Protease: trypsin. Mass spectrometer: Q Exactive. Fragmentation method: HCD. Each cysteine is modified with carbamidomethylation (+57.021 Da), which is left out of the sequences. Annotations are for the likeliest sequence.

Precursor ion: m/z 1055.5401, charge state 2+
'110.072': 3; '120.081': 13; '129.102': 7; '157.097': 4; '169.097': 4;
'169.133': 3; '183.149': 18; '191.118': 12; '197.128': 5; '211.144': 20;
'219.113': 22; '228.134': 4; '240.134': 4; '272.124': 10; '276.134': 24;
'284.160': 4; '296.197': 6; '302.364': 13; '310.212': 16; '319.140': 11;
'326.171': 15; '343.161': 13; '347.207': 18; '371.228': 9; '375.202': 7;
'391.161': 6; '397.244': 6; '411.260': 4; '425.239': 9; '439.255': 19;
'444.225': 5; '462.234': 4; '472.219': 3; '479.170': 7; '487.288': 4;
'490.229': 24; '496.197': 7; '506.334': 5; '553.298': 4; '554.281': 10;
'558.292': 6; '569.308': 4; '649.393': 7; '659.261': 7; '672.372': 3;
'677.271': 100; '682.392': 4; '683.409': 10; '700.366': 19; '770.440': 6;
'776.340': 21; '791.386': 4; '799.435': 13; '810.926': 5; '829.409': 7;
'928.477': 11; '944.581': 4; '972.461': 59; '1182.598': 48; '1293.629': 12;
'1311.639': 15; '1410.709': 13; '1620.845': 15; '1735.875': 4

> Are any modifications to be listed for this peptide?
No, nothing to report.

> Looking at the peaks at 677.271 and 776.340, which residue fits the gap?
Gap of 99.069 observed, consistent with residue mass 99.068 for valine (V).

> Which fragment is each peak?
319.140: y2; 479.170: y3; 677.271: y5; 776.340: y6; 972.461: y8; 1182.598: y10; 1311.639: y11; 1410.709: y12; 1620.845: y14; 810.926: y14 2+; 1735.875: y15; 219.113: b2; 276.134: b3; 375.202: b4; 490.229: b5; 700.366: b7; 799.435: b8; 928.477: b9; 659.261: y5-H2O; 1293.629: y11-H2O; 472.219: b5-H2O; 191.118: a2; 347.207: a4; 462.234: a5; 672.372: a7; 129.102: internal GV-CO; 157.097: internal GV; 169.133: internal PV-CO; 183.149: internal PI-CO; 197.128: internal PV; 211.144: internal PI; 228.134: internal AGV; 272.124: internal GVD; 296.197: internal PVV; 310.212: internal PIV; 326.171: internal DPI; 343.161: internal AGVD; 397.244: internal VVPT; 425.239: internal VDPI; 439.255: internal PIVE; 496.197: internal PTCH; 506.334: internal PIPVV; 649.393: internal PIVEPI; 110.072: immonium H; 120.081: immonium F

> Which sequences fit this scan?
FAGVDPIVEPIPVVPTCHY (99%)

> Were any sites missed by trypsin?
No site was missed.

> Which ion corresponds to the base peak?
Ion: y5. m/z: 677.271. Corresponds to the last 5 residues (PTCHY), charge 1+.